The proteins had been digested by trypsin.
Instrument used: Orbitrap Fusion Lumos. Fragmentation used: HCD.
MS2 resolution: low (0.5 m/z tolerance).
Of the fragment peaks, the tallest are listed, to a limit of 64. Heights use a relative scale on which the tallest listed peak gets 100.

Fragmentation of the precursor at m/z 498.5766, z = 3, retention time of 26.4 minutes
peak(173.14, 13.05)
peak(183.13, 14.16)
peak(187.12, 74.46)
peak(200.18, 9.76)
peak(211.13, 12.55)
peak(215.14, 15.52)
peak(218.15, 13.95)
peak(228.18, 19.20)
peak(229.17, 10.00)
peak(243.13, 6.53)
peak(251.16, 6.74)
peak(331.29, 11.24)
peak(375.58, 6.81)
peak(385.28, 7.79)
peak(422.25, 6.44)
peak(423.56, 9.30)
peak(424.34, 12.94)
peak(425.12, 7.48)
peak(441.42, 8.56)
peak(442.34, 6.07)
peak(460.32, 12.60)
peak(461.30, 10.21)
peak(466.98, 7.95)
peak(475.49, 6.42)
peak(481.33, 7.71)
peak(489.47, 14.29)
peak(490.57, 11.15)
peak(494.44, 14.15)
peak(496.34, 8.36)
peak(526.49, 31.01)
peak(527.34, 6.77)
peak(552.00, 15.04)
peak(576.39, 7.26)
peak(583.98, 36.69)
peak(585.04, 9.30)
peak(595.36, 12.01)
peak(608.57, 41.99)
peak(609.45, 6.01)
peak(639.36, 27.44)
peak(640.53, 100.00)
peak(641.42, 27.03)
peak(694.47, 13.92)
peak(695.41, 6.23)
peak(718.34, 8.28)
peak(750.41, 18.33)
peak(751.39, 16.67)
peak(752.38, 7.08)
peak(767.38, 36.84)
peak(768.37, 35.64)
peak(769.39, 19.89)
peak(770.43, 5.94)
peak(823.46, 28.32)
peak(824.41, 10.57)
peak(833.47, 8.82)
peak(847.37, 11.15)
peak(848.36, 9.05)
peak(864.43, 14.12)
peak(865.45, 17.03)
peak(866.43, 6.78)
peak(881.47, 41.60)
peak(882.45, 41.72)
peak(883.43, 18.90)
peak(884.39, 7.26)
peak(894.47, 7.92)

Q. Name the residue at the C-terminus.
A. K, that is, lysine.

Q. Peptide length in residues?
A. The peptide is 13 residues long.

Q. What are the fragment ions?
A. y5 (576.39); y7 +EK (833.47); y9²⁺ +AM(ox) (526.49); y10²⁺ +D (583.98); y11²⁺ +L (640.53); b2 +DV (215.14); b6²⁺ (331.29); y2-NH3 (243.13); b5-H2O (496.34); a2 (187.12)

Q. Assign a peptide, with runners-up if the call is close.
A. DVLDAM(ox)EKDSNIK (99%)

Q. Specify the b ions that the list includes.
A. b2 and b6.

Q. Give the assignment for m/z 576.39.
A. The signal at m/z 576.39 corresponds to y5, namely the last 5 residues (DSNIK), charge 1+.